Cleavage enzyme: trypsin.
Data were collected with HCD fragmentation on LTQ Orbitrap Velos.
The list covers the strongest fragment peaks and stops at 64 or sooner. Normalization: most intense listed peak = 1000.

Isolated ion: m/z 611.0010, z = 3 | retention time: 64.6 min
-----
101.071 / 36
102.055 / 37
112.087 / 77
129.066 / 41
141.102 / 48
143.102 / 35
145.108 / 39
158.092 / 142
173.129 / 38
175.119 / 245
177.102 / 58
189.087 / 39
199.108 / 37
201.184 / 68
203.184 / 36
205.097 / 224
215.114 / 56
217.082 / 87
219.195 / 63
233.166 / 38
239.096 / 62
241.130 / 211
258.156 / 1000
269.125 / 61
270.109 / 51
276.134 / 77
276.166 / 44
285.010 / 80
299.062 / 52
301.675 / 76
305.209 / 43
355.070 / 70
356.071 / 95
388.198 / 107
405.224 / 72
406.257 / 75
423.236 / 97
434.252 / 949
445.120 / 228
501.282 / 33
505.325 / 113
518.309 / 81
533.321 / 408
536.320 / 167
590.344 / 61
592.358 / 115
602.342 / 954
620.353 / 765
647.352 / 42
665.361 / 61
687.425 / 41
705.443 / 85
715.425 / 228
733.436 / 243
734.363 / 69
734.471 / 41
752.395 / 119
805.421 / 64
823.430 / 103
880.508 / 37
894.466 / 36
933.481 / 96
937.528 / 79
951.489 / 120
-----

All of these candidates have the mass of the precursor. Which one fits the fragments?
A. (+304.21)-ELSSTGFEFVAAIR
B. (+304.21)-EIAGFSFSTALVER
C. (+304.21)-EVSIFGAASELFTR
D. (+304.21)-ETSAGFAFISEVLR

Answer: C

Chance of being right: 99%
Identified fragments: 101.071 (int GA-CO) | 102.055 (E immonium) | 112.087 (R-NH3 immonium) | 129.066 (int GA) | 158.092 (y1-NH3+) | 175.119 (y1+) | 177.102 (int FG-CO) | 189.087 (int SE-CO) | 205.097 (int FG) | 217.082 (int SE) | 258.156 (y2-H2O+) | 276.134 (int FGA) | 276.166 (y2+) | 305.209 (whole tag) | 405.224 (y3-H2O+) | 406.257 (a1+) | 423.236 (y3+) | 434.252 (b1+) | 505.325 (a2+) | 518.309 (y4-H2O+) | 533.321 (b2+) | 536.320 (y4+) | 592.358 (a3+) | 602.342 (b3-H2O+) | 620.353 (b3+) | 647.352 (y5-H2O+) | 665.361 (y5+) | 705.443 (a4+) | 715.425 (b4-H2O+) | 733.436 (b4+) | 752.395 (y6+) | 805.421 (y7-H2O+) | 823.430 (y7+) | 880.508 (b5+) | 894.466 (y8+) | 933.481 (y9-H2O+) | 937.528 (b6+) | 951.489 (y9+)